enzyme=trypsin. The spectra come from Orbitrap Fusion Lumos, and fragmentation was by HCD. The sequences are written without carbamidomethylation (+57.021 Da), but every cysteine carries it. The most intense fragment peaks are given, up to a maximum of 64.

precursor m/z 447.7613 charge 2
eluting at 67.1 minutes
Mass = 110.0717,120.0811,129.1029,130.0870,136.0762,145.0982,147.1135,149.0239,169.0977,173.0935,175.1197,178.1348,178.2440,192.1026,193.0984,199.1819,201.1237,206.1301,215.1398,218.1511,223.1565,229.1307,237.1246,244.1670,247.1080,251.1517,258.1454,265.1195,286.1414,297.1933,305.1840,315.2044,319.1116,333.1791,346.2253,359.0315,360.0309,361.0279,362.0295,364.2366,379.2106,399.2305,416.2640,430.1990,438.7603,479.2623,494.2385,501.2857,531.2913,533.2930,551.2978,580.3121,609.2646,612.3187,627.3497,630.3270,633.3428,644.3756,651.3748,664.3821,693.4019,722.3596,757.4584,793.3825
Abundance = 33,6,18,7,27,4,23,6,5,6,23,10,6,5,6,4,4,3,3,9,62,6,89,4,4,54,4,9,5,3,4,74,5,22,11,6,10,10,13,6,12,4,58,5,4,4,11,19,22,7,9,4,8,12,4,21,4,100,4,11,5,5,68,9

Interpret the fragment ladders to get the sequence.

The precursor's neutral mass is 893.508 Da, given m/z 447.7613 and charge 2+.

From the C-terminus, the y series, with water plus one proton (19.018) as its origin:
y1 175.1197: +156.1019 = R
y(n) 416.2640: +241.1443 = possibly L/I + Q (order not shown)
y(n) 531.2913: +115.0273 = D
y(n) 644.3756: +113.0843 = L/I
y(n) 757.4584: +113.0828 = L/I
Remainder from the last y ion to MH+: 137.06 = H

b ladder, starting at 1.007 for a proton, read from the N-terminus:
b2 251.1517: +250.1444 = possibly H + L/I (order not shown)
b3 364.2366: +113.0849 = L/I
b4 479.2623: +115.0257 = D

These steps get as far as HLLD(241.1443 Da)R, leaving the gaps open. Each L may be isoleucine.

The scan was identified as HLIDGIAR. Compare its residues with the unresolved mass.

241.1443 Da is GIA, whose residues add up to 241.143.
Its calculated mass is 893.508 Da, and the precursor gives 893.508.

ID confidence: near certain
Assignments: 175.1197 = y1 | 416.2640 = y4 | 531.2913 = y5 | 644.3756 = y6 | 757.4584 = y7 | 251.1517 = b2 | 364.2366 = b3 | 479.2623 = b4 | 229.1307 = y2-NH3 | 627.3497 = y6-NH3 | 346.2253 = b3-H2O | 223.1565 = a2 | 438.7603 = p-H2O²⁺ | 286.1414 = int. IDG | 110.0717 = imm H